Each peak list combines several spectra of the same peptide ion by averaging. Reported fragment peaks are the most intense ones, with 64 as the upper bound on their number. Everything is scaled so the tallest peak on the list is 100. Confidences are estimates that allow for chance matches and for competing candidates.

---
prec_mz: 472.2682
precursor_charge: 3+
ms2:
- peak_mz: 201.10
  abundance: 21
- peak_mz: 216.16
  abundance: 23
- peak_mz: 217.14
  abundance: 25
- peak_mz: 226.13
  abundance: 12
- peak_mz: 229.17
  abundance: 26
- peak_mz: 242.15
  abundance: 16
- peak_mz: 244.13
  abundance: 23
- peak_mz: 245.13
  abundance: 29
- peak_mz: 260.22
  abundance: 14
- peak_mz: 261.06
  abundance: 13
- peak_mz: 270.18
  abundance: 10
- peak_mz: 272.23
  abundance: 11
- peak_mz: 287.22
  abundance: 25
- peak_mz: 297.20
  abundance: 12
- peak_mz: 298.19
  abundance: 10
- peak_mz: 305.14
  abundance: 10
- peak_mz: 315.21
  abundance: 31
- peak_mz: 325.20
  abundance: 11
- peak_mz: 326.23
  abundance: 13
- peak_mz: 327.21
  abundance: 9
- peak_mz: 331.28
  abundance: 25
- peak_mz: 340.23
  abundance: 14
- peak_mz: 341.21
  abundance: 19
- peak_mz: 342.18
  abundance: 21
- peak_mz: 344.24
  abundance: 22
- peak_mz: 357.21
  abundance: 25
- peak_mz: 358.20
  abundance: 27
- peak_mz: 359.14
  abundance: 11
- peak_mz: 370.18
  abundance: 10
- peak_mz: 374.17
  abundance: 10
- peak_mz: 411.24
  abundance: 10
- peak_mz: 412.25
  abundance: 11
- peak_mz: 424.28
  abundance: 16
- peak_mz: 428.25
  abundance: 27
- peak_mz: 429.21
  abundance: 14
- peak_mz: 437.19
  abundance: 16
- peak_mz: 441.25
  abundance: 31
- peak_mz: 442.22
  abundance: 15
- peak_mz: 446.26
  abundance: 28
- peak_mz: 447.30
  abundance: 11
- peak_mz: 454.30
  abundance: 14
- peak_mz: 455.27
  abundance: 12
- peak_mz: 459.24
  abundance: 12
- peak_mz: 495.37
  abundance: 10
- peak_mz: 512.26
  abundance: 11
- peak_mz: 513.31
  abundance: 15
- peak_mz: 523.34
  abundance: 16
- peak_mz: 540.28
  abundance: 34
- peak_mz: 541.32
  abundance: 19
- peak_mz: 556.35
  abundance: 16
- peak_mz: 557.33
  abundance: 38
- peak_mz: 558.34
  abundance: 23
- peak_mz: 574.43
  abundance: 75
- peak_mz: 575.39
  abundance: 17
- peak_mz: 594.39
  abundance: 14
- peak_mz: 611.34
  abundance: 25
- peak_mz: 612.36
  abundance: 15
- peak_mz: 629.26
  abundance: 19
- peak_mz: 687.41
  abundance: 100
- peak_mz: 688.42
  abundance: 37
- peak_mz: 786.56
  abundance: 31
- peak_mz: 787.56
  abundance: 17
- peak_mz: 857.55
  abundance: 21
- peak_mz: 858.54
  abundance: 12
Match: TNAATVAVIQDALK (near certain)
Chemical formula: C61H107N17O21; Calculated mass: 1413.7827 Da; Intensity explained: 54%; Bonds covered: 11 of 13; Organism: Escherichia coli
Ion assignments: 260.22 is y2 | 331.28 is y3 | 446.26 is y4 | 574.43 is y5 | 687.41 is y6 | 786.56 is y7 | 857.55 is y8 | 216.16 is b2 | 287.22 is b3 | 358.20 is b4 | 459.24 is b5 | 315.21 is b7 2+ | 428.25 is y4-H2O | 557.33 is y5-NH3 | 270.18 is b3-NH3 | 340.23 is b4-H2O | 341.21 is b4-NH3 | 441.25 is b5-H2O | 540.28 is b6-H2O | 611.34 is b7-H2O | 447.30 is y4 13C | 575.39 is y5 13C | 688.42 is y6 13C | 787.56 is y7 13C | 858.54 is y8 13C

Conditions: The sample originates from Escherichia coli. The data were collected using HCD fragmentation. Expect fragment mass errors of up to 0.5 m/z.